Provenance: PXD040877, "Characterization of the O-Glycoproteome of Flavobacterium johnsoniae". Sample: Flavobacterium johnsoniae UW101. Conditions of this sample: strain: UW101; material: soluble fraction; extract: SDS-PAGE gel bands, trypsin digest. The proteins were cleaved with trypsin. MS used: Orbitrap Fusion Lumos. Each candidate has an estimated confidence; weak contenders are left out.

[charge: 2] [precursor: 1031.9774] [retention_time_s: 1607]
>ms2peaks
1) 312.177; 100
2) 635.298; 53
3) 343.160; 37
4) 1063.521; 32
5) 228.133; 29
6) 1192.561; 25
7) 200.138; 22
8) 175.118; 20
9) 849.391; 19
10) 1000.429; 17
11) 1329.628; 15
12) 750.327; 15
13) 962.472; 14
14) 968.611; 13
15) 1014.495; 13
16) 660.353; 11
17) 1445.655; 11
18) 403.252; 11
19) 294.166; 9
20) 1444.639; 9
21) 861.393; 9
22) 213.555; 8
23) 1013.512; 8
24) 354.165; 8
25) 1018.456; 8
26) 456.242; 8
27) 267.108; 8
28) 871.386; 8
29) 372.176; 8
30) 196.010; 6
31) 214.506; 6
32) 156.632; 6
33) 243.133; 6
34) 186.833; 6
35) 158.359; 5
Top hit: NIDLYDHETIVDAHDHR
Confidence in the match: 99%
Modified residues: none; Theoretical neutral mass: 2061.9504 Da; Mass error: -4.9 ppm; Share of listed intensity explained: 77%; Bonds covered: 13 of 16; Source protein: Saccharopine dehydrogenase [NAD(+), L-lysine-forming] (Fjoh_4787, A5FAH7); Stretches of unproven order: N1-I2, A13-D15
Annotated peaks:
| m/z | ion |
|---|---|
| 175.12 | y1+ |
| 200.14 | a2+ |
| 228.13 | b2+ |
| 267.11 | int HE |
| 294.17 | y2-H2O+ |
| 312.18 | y2+ |
| 343.16 | b3+ |
| 456.24 | b4+ |
| 635.30 | y5+ |
| 750.33 | y6+ |
| 849.39 | y7+ |
| 871.39 | b7+ |
| 962.47 | y8+ |
| 1000.43 | b8+ |
| 1063.52 | y9+ |
| 1192.56 | y10+ |
| 1329.63 | y11+ |
| 1444.64 | y12+ |
| 1445.66 | y12+ 13C |